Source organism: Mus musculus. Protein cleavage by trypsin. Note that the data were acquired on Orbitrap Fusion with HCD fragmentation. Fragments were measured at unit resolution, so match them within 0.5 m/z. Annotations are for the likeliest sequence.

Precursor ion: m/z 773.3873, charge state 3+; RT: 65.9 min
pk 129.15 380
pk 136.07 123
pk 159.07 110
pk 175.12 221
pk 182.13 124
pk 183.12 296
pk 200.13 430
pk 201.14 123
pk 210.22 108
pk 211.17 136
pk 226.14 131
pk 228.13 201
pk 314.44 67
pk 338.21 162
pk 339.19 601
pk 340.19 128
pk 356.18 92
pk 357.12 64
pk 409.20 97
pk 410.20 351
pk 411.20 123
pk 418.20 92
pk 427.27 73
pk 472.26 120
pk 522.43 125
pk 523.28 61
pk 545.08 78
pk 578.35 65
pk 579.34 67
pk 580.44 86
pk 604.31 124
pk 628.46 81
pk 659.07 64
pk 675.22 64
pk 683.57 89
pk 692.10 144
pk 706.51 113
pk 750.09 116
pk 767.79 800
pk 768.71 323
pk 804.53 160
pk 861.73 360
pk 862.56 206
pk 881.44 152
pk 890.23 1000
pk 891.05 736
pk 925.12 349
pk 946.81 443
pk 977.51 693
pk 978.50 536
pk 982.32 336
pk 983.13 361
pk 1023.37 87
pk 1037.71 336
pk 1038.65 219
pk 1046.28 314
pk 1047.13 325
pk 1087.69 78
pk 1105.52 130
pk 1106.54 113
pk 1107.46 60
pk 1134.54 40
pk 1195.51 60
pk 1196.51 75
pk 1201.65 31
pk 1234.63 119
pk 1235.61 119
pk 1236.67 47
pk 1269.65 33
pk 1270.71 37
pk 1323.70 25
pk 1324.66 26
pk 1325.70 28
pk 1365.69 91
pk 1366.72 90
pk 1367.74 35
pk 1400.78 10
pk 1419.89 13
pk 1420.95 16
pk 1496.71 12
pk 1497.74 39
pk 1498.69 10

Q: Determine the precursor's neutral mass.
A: The value is 2317.140 Da, the product of (m/z − 1.00728) and 3.

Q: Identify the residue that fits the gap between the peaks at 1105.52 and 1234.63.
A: Delta = 129.11; match: glutamate (E) (residue mass 129.04).

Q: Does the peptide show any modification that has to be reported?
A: The answer is no.

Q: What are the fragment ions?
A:
175.12: y1
418.20: y4
604.31: y5
977.51: y8
1105.52: y9
1234.63: y10
1365.69: y11
683.57: y11++
1496.71: y12
861.73: y14++
890.23: y15++
946.81: y16++
982.32: y17++
1046.28: y18++
228.13: b2
356.18: b3
427.27: b4
211.17: b2-NH3
338.21: b3-H2O
339.19: b3-NH3
409.20: b4-H2O
410.20: b4-NH3
522.43: b5-H2O
579.34: b6-H2O
580.44: b6-NH3
1195.51: b11-H2O
1196.51: b11-NH3
1323.70: b12-H2O
1324.66: b12-NH3
200.13: a2
804.53: b8-H2O or y13-NH3++
136.07: immonium Y
159.07: immonium W
411.20: b4-NH3 isotope
978.50: y8 isotope
1106.54: y9 isotope
1366.72: y11 isotope

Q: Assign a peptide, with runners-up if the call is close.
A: QVQALGPQMMEKPLYWGADR [almost certain, 99%]

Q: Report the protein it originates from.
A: Immunoglobulin-like domain-containing receptor 1 (Ildr1, Q8CBR1), residues 224 to 243.

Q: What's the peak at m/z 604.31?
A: m/z 604.31 is y5: the last 5 residues (WGADR), charge 1+.